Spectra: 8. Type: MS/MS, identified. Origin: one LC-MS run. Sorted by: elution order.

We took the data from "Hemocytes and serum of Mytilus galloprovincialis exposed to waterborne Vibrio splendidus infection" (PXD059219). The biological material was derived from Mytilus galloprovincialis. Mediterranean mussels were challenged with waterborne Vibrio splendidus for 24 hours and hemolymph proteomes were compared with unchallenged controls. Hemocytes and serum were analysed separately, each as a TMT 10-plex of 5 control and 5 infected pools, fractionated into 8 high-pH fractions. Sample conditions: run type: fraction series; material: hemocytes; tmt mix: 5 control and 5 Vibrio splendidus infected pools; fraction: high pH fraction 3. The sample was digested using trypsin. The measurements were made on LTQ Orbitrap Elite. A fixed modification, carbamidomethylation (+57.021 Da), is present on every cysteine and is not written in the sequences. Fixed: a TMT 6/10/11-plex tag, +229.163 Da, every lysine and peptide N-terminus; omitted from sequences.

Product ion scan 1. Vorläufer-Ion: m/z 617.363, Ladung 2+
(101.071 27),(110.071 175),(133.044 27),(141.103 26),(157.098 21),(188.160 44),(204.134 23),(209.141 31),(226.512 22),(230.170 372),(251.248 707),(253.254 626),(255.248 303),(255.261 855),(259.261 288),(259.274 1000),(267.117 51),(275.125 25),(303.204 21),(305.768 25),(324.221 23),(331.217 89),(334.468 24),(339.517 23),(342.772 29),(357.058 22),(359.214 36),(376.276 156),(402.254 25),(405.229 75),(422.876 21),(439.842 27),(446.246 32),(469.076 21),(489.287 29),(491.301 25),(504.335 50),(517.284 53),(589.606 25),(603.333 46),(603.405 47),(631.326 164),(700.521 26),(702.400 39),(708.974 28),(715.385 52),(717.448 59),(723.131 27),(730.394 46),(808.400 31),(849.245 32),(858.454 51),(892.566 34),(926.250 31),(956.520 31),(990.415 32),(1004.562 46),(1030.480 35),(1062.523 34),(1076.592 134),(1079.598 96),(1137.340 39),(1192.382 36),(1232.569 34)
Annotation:
376.28  y1 +K
504.34  y2 +Q
603.41  y3 +V
717.45  y4 +N
359.21  b1 +E
446.25  b2 +S
517.28  b3 +A
631.33  b4 +N
730.39  b5 +V
858.45  b6 +Q
331.22  a1
489.29  a3
603.33  a4
702.40  a5
101.07  Imm-Q
230.17  cleaved tag
Peptide: ESANVQK, probable
Monoisotopic mass: 1232.7130 Da
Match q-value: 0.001
Precursor neutral mass: 1232.711 Da

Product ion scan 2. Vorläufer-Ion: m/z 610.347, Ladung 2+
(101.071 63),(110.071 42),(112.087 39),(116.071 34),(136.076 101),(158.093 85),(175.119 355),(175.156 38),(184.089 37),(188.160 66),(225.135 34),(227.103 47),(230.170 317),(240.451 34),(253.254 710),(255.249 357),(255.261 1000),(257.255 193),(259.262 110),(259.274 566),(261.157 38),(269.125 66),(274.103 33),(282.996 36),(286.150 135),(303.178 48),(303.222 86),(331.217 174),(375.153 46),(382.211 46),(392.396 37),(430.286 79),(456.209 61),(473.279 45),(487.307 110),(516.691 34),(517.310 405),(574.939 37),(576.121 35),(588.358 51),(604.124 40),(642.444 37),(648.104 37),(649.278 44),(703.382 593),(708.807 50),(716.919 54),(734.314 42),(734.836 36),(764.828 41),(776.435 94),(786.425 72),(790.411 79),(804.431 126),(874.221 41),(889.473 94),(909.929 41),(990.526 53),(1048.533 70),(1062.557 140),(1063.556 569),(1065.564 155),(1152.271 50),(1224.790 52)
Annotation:
175.12  y1 +R
303.18  y2 +Q
517.31  y4 +TL
790.41  y7 +GTD
889.47  y8 +V
331.22  b1 +T
430.29  b2 +V
487.31  b3 +G
588.36  b4 +T
703.38  b5 +D
804.43  b6 +T
158.09  y1-17
286.15  y2-17
786.43  b6-18
303.22  a1
776.44  a6
274.10  int GTD
375.15  int GTDT
101.07  Imm-Q
112.09  Imm-R-17
230.17  cleaved tag
Peptide: TVGTDTLQR, secure
Monoisotopic mass: 1218.6771 Da
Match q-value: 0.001
Precursor neutral mass: 1218.679 Da

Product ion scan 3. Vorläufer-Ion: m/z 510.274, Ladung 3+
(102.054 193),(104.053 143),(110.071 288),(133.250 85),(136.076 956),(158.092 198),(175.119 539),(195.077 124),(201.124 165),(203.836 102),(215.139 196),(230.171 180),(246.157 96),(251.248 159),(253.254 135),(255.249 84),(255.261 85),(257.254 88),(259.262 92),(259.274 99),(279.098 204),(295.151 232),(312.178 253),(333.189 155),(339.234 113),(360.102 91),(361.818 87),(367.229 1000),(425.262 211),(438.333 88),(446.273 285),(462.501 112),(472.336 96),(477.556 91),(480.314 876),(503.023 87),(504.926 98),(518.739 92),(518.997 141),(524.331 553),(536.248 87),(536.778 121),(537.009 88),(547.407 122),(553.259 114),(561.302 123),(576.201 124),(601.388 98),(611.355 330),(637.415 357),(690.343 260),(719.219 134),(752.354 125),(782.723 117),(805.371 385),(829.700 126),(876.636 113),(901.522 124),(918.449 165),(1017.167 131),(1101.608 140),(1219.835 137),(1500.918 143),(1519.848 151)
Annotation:
175.12  y1 +R
246.16  y2 +A
333.19  y3 +S
446.27  y4 +L
561.30  y5 +D
690.34  y6 +E
805.37  y7 +D
918.45  y8 +I
367.23  b1 +H
480.31  b2 +I
611.36  b3 +M
158.09  y1-17
339.23  a1
360.10  int DED
102.05  Imm-E
104.05  Imm-M
110.07  Imm-H
230.17  cleaved tag
Peptide: HIMIDEDLSAR, secure
Monoisotopic mass: 1527.7918 Da
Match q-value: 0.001
Precursor neutral mass: 1527.800 Da

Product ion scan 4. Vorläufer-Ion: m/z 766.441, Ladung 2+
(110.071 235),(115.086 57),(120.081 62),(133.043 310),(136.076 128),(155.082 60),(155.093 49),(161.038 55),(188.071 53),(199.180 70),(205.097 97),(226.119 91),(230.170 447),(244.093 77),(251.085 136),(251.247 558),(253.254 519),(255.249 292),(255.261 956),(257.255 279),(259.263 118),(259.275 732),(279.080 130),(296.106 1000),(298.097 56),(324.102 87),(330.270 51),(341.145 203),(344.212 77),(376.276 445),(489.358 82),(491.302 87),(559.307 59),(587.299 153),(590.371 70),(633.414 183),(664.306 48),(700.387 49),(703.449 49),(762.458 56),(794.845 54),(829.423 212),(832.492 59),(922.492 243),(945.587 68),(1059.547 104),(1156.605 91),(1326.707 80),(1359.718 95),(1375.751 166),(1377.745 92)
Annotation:
376.28  y1 +K
491.30  y2 +D
590.37  y3 +V
703.45  y4 +I
832.49  y5 +E
945.59  y6 +L
344.21  b1 +N
587.30  b3 +NE
700.39  b4 +L
829.42  b5 +E
1156.61  b8 +IVD
559.31  a3
230.17  cleaved tag
Peptide: NNELEIVDK, probable
Monoisotopic mass: 1530.8659 Da
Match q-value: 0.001
Precursor neutral mass: 1530.867 Da

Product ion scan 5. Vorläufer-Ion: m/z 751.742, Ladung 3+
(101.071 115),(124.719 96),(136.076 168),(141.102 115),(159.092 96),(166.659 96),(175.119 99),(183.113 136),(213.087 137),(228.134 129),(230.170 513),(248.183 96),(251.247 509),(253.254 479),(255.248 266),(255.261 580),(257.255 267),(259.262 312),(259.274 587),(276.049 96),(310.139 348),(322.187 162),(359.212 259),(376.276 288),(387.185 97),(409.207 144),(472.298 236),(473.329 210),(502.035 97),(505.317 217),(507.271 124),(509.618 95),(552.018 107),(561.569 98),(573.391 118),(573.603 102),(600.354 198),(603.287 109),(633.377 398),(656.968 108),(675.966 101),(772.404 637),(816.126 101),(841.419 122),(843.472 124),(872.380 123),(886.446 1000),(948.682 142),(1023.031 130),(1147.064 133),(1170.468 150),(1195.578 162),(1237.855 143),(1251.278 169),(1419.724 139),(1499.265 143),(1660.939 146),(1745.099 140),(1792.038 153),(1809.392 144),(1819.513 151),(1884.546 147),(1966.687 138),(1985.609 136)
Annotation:
376.28  y1 +K
505.32  y2 +E
633.38  y3 +Q
359.21  b1 +E
472.30  b2 +I
600.35  b3 +Q
772.40  b5 +GD
886.45  b6 +N
1195.58  b9 +PPD
843.47  y5-17
310.14  int PPD
409.21  int PPDV
101.07  Imm-Q
230.17  cleaved tag
Peptide: EIQGDNPPDVVQVQEK, secure
Monoisotopic mass: 2252.2054 Da
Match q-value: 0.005
Precursor neutral mass: 2252.204 Da

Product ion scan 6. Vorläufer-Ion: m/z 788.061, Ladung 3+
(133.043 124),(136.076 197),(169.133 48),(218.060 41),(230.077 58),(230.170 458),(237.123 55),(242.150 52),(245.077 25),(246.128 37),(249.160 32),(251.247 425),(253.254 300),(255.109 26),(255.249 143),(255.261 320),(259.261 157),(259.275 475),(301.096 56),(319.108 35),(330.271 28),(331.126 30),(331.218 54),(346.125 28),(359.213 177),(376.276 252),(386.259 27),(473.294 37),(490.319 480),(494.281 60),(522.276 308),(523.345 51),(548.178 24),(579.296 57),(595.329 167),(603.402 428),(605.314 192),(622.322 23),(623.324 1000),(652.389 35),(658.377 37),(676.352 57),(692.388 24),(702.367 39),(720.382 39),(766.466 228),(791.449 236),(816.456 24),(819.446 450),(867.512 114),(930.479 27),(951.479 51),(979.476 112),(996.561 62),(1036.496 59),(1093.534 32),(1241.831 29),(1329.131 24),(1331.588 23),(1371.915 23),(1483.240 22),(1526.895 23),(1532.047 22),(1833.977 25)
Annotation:
376.28  y1 +K
490.32  y2 +N
603.40  y3 +L
766.47  y4 +Y
867.51  y5 +T
996.56  y6 +E
359.21  b1 +E
522.28  b2 +Y
623.32  b3 +T
720.38  b4 +P
819.45  b5 +V
979.48  b6 +C
1036.50  b7 +G
473.29  y2-17
605.31  b3-18
702.37  b4-18
331.22  a1
494.28  a2
595.33  a3
791.45  a5
951.48  a6
218.06  int CG
230.08  int ND
245.08  int DE
301.10  int CGT-18
319.11  int CGT
331.13  int TND
346.13  int DET
133.04  Imm-C(cam)
136.08  Imm-Y
230.17  cleaved tag
Peptide: EYTPVCGTNDETYLNK, secure
Monoisotopic mass: 2361.1564 Da
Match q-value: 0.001
Precursor neutral mass: 2361.161 Da

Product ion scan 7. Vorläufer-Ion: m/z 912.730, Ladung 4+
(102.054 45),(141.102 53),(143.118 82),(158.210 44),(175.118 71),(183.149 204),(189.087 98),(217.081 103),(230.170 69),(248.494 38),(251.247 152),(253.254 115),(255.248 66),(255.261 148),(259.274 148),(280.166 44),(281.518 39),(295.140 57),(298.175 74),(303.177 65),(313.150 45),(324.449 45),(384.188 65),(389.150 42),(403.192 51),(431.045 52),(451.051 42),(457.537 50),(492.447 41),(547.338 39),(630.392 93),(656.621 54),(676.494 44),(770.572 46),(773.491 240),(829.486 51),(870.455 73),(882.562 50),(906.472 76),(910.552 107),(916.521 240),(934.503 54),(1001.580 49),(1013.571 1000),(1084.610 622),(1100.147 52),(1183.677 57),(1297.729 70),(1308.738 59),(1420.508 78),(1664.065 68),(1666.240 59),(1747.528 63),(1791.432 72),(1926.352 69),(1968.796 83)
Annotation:
175.12  y1 +R
303.18  y2 +Q
630.39  y5 +TII
829.49  y7 +QA
916.52  y8 +S
1013.57  y9 +P
1084.61  y10 +A
1183.68  y11 +V
1297.73  y12 +N
773.49  b3 +AKD
910.55  b4 +H
189.09  int SE-28
217.08  int SE
280.17  int PIS-18
295.14  int PSQ-18
298.18  int PIS
313.15  int PSQ
384.19  int APSQ
102.05  Imm-E
230.17  cleaved tag
Peptide: AKDHLGIDGEDEAPISEDNVAPSQATIIQR, probable
Monoisotopic mass: 3646.8844 Da
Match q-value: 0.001
Precursor neutral mass: 3646.891 Da

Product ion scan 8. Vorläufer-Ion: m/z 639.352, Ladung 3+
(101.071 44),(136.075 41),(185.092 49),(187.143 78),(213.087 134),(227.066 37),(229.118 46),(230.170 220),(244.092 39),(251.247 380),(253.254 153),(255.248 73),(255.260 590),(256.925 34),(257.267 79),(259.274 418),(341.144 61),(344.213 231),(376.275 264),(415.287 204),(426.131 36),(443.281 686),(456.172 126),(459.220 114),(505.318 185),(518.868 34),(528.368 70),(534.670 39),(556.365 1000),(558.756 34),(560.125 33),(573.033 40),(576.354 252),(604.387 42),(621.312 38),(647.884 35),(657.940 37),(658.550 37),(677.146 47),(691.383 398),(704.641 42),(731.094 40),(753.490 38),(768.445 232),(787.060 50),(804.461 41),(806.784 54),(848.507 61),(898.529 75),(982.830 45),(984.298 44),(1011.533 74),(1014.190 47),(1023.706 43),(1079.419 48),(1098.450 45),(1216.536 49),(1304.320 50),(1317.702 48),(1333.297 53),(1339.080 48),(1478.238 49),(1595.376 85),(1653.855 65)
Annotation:
376.28  y1 +K
505.32  y2 +E
576.35  y3 +A
691.38  y4 +D
804.46  y5 +L
344.21  b1 +N
443.28  b2 +V
556.37  b3 +L
768.45  b5 +PD
1011.53  b7 +QD
415.29  a2
528.37  a3
185.09  int PD-28
213.09  int PD
229.12  int LD
244.09  int DQ
341.14  int PDQ
456.17  int PDQD
101.07  Imm-Q
230.17  cleaved tag
Peptide: NVLPDQDTLDAEK, secure
Monoisotopic mass: 1915.0304 Da
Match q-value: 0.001
Precursor neutral mass: 1915.034 Da